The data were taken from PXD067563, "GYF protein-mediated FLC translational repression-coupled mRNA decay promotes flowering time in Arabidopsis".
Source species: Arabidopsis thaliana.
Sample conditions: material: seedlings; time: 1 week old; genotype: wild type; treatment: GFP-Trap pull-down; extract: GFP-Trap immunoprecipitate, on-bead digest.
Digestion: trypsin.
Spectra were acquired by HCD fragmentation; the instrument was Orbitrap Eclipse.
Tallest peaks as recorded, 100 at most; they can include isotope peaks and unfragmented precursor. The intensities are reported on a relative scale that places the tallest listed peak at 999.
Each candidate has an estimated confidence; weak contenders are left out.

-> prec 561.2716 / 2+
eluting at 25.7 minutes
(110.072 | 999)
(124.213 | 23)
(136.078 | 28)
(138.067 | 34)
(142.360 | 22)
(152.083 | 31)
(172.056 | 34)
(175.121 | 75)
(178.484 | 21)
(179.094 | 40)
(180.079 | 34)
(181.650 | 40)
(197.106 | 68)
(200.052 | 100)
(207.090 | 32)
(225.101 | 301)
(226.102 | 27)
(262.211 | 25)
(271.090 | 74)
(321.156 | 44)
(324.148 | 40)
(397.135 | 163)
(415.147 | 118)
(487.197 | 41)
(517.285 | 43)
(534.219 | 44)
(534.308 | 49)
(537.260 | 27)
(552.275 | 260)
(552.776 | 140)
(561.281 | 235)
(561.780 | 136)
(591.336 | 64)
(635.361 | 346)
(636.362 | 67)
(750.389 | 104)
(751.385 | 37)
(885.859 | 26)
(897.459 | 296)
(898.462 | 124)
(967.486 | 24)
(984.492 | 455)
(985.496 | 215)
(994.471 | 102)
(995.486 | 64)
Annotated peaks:
* 175.121 = y1 +R
* 534.308 = y4 +PVY
* 635.361 = y5 +T
* 750.389 = y6 +D
* 897.459 = y7 +F
* 984.492 = y8 +S
* 225.101 = b2 +HS
* 487.197 = b4 +FD
* 321.156 = y2-NH3
* 517.285 = y4-NH3
* 207.090 = b2-H2O
* 197.106 = a2
* 552.275 = parent-H2O²⁺
* 561.281 = parent²⁺
* 110.072 = Imm-H
* 136.078 = Imm-Y
* 226.102 = b2+i
* 552.776 = parent-H2O²⁺+i
* 561.780 = parent²⁺+i
* 636.362 = y5+i
* 898.462 = y7+i
* 985.496 = y8+i
Assignment: HSFDTPVYR, probability 0.99
Modified residues: none
Molecular formula: C51H72N14O15
Mass error: -1.3 ppm
Intensity explained: 77%
Protein match: V-type proton ATPase subunit C (VHA-C, Q9SDS7)
Protein positions: 30-38
Organism: Arabidopsis thaliana
Neutral mass: 1120.529 Da
Order not shown by the fragments: P6-Y8